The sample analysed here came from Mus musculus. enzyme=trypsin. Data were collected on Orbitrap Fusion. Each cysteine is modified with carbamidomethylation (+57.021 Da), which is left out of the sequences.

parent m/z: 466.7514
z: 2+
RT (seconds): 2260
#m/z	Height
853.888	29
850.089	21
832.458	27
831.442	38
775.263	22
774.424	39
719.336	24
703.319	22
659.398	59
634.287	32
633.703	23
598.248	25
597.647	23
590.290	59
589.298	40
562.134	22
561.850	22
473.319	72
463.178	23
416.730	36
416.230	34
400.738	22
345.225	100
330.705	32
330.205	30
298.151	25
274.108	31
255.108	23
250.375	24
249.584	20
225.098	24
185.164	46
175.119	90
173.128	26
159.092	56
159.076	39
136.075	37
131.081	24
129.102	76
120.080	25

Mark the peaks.
y1 +R (175.119), y3 +GL (345.225), y4 +K (473.319), y5 +W (659.398), y5++ (330.205), y6 +D (774.424), y7 +G (831.442), y7++ (416.230), b2 +TG (159.076), b3 +D (274.108), a2 (131.081), immonium W (159.092), y7++ M+1 (416.730)

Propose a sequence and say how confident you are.
  TGDWKGLR (prob. 99%)

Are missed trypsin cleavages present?
Yes; the enzyme missed 1, after K5.